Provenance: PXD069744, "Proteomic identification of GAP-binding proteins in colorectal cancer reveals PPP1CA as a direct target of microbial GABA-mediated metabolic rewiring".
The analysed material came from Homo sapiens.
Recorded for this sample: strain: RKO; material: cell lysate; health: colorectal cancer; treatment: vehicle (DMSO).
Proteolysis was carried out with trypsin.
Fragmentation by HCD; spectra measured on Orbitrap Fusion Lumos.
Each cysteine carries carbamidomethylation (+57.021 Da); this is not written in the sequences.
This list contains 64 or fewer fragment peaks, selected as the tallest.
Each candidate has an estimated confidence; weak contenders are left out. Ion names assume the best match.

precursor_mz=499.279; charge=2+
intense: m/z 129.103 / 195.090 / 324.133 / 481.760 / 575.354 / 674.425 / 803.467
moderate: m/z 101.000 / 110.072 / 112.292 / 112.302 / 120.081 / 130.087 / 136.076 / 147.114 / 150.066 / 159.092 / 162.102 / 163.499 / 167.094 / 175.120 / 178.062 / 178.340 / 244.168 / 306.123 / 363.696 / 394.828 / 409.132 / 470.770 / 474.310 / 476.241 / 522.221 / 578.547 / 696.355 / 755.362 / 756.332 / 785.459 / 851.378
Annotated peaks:
| m/z | ion |
|---|---|
| 175.120 | y(1) |
| 474.310 | y(4) |
| 575.354 | y(5) |
| 674.425 | y(6) |
| 803.467 | y(7) |
| 470.770 | y(8)++ |
| 195.090 | b(2) |
| 324.133 | b(3) |
| 785.459 | y(7)-H2O |
| 306.123 | b(3)-H2O |
| 167.094 | a(2) |
| 110.072 | imm(H) |
Best candidate: GHEVTLVSR
Confidence: 99%
PTMs: none
Chemical formula: C42H72N14O14
From protein: Epimerase family protein SDR39U1 (SDR39U1, Q9NRG7)
Protein positions: 24-32
Species: Homo sapiens
Measured neutral mass: 996.543 Da